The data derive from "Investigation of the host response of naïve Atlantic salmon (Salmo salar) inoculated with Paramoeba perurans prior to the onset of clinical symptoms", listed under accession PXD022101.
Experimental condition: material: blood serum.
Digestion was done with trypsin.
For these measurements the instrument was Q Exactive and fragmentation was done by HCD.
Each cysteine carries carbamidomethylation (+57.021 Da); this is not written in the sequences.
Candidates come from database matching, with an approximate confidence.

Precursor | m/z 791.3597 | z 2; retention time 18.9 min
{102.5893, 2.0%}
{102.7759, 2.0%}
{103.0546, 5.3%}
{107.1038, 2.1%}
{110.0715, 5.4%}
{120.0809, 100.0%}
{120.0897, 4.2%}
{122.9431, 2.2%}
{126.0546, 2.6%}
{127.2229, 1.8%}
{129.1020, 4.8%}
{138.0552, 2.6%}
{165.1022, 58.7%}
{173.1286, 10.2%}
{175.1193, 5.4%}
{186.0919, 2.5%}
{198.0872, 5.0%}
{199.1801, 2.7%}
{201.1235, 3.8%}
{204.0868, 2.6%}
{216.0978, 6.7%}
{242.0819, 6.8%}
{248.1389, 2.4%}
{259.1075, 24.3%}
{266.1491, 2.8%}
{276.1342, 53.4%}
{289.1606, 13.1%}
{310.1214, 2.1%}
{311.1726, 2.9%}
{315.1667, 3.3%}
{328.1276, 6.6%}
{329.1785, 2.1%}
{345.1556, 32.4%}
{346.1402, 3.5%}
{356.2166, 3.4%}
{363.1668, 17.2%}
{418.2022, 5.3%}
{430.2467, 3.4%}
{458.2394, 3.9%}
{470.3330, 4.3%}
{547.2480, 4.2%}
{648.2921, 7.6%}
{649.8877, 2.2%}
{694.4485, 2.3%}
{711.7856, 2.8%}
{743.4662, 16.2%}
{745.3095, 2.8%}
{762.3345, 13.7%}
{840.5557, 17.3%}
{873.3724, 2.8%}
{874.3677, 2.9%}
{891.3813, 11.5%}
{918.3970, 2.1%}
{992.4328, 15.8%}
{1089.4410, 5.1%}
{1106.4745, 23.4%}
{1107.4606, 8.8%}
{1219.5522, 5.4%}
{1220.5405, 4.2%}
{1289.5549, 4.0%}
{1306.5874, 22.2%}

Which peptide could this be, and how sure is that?
1. FQSINTENTEENR [0.99]

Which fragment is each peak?
120.0809 = imm(F), 173.1286 = internal SI-CO, 175.1193 = y1, 198.0872 = internal QS-H2O, 201.1235 = internal SI, 216.0978 = internal QS, 248.1389 = a2, 259.1075 = b2-NH3, 276.1342 = b2, 289.1606 = y2, 315.1667 = internal SIN, 345.1556 = b3-H2O, 346.1402 = b3-NH3, 363.1668 = b3, 418.2022 = y3, 458.2394 = b4-H2O, 547.2480 = y4, 648.2921 = y5, 745.3095 = y6-NH3, 762.3345 = y6, 873.3724 = y7-H2O, 874.3677 = y7-NH3, 891.3813 = y7, 992.4328 = y8, 1089.4410 = y9-NH3, 1106.4745 = y9, 1219.5522 = y10, 1289.5549 = y11-NH3, 1306.5874 = y11